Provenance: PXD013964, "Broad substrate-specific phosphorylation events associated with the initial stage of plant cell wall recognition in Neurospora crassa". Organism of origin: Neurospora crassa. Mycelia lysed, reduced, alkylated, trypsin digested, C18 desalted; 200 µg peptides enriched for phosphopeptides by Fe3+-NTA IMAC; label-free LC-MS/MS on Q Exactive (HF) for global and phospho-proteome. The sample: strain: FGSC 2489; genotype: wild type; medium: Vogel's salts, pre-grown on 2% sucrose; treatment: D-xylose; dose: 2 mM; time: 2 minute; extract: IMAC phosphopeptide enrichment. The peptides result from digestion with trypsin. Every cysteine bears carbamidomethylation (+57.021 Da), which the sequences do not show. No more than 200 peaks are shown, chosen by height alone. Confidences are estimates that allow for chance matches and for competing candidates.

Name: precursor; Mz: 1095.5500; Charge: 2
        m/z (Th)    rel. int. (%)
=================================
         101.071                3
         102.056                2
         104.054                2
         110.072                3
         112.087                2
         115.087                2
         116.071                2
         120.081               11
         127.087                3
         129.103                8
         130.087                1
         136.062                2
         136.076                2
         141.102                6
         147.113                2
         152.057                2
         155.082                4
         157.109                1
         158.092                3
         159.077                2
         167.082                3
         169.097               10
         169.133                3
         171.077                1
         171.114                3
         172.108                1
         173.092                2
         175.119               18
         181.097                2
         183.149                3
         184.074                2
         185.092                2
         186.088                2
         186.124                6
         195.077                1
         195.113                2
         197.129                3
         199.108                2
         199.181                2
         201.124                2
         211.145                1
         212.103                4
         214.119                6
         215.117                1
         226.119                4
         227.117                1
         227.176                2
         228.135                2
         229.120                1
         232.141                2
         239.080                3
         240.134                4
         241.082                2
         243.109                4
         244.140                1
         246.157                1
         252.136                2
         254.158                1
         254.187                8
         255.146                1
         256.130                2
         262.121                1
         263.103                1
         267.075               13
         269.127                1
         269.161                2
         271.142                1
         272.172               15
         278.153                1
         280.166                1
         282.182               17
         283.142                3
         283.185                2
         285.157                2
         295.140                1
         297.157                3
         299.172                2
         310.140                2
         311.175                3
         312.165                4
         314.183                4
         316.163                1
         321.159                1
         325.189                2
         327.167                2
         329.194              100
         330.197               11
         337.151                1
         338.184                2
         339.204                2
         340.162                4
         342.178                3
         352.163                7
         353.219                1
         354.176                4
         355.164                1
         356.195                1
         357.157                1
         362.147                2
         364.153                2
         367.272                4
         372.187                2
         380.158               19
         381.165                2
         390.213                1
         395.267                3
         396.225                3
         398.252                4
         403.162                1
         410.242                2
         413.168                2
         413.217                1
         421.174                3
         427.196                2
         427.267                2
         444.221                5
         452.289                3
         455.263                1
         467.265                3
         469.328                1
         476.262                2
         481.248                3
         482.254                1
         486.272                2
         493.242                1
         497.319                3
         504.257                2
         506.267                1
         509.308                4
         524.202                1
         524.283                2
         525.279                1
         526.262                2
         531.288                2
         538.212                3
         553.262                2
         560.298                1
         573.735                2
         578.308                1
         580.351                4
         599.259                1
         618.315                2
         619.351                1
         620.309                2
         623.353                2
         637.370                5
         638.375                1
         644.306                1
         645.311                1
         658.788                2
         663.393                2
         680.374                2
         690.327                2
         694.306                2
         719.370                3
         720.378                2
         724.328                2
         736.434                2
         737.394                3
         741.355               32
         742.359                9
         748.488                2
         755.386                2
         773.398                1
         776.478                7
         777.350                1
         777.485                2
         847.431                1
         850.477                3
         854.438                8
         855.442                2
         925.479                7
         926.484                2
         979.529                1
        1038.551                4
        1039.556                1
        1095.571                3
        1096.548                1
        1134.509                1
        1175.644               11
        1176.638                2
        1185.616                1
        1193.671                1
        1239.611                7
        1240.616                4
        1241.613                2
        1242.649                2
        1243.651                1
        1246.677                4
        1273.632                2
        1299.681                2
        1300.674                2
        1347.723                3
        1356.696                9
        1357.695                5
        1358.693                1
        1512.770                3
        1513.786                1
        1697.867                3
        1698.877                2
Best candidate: S(+79.97)VLIGGAGVGGGFLALPAEDPGR, probability 0.99
Modifications: phosphorylation on S1 | Theoretical neutral mass: 2189.0882 Da | Mass error: -1.2 ppm | Intensity explained: 56% | Protein: F-box domain-containing protein (NCU06688, Q1K747) | Protein positions: 641-663 | Taxon: Neurospora crassa | Residues the ladder does not order: S1-V2, G5-V9, G12-F13, A18-E19
Ion assignments: y1+ at 175.119, y2+ at 232.141, y3+ at 329.194, y4+ at 444.221, y6+ at 644.306, y7+ at 741.355, y8+ at 854.438, y9+ at 925.479, y10+ at 1038.551, y12+ at 1242.649, y13+ at 1299.681, y14+ at 1356.696, y19+ at 1697.867, b2+ at 267.075, b3+ at 380.158, b4+ at 493.242, y1-H2O+ at 157.109, y1-NH3+ at 158.092, y2-NH3+ at 215.117, y3-NH3+ at 312.165, y4-NH3+ at 427.196, y7-NH3+ at 724.328, b2-H3PO4+ at 169.097, b3-H3PO4+ at 282.182, b3-H2O+ at 362.147, b4-H3PO4+ at 395.267, b5-H3PO4+ at 452.289, b6-H3PO4+ at 509.308, b7-H3PO4+ at 580.351, b8-H3PO4+ at 637.370, b9-H3PO4+ at 736.434, b11-H3PO4+ at 850.477, a2+ at 239.080, a3+ at 352.163, PG-CO internal at 127.087, PG internal at 155.082, IG internal at 171.114, LP-CO internal at 183.149, GGA internal at 186.088, LI-CO internal at 199.181, LP internal at 211.145, GVG internal at 214.119, LI internal at 227.176, IGG internal at 228.135, GGAG internal at 243.109, GGF internal at 262.121, GVGG internal at 271.142, GAGV internal at 285.157, IGGA internal at 299.172, ALPA internal at 353.219, PAED internal at 413.168, Imm-E at 102.056, Imm-R-NH3 at 112.087, Imm-F at 120.081, b3-H3PO4+ isotope at 283.185, y3+ isotope at 330.197, b3+ isotope at 381.165, b8-H3PO4+ isotope at 638.375, y6+ isotope at 645.311, y7+ isotope at 742.359, y8+ isotope at 855.442, y9+ isotope at 926.484, y10+ isotope at 1039.556, y12+ isotope at 1243.651, y13+ isotope at 1300.674, y14+ isotope at 1357.695, y14+ 2nd isotope at 1358.693, y19+ isotope at 1698.877